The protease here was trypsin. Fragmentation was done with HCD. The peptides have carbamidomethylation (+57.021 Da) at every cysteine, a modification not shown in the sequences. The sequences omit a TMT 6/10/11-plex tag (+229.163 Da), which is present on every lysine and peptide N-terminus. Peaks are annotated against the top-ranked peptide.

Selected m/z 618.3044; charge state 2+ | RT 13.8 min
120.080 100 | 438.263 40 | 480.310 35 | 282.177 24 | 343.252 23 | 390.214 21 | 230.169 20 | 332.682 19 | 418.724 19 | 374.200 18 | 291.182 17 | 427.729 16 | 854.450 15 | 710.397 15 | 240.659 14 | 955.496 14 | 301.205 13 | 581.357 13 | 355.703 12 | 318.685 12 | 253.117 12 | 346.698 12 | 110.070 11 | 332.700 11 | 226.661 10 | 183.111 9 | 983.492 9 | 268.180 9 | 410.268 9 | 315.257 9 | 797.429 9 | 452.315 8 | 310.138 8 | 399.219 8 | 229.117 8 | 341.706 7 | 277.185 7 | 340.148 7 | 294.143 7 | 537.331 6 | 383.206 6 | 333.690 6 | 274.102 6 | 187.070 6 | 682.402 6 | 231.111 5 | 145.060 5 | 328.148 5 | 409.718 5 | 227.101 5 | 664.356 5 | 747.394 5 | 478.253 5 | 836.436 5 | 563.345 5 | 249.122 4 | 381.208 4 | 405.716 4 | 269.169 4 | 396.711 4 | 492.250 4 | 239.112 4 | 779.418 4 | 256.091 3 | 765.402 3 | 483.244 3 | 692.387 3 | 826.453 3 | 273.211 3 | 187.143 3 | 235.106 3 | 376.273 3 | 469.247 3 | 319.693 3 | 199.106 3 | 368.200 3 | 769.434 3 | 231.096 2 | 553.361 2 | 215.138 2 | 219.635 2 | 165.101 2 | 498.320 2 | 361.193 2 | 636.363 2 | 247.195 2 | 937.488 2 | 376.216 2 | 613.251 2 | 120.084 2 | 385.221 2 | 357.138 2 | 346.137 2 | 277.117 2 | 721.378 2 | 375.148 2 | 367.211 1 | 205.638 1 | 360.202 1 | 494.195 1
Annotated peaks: [(110.070, "imm. H"), (120.080, "imm. F"), (145.060, "int SG"), (187.070, "int GE"), (230.169, "cleaved tag"), (231.096, "int TE"), (235.106, "y2-H2O"), (239.112, "int HT"), (249.122, "int EF-CO"), (253.117, "y2"), (256.091, "int ESG-H2O"), (274.102, "int ESG"), (277.117, "int EF"), (315.257, "a1"), (343.252, "b1"), (346.698, "b4-H2O++"), (355.703, "b4++"), (375.148, "int TESG"), (390.214, "b5-H2O++"), (399.219, "b5++"), (418.724, "b6-H2O++"), (427.729, "b6++"), (452.315, "a2"), (480.310, "b2"), (483.244, "b7-H2O++"), (492.250, "b7++"), (553.361, "a3"), (563.345, "b3-H2O"), (581.357, "b3"), (682.402, "a4"), (692.387, "b4-H2O"), (710.397, "b4"), (769.434, "a5"), (779.418, "b5-H2O"), (797.429, "b5"), (826.453, "a6"), (836.436, "b6-H2O"), (854.450, "b6"), (955.496, "a7"), (983.492, "b7")]
Peptide: LHTESGEFS [0.99]
Molecular formula: C51[13C]4H83N12[15N]O19; Calculated mass: 1234.6033 Da; Precursor error: -7.3 ppm; Bond coverage: 7 of 8; Peptide ends: one end was not made by the enzyme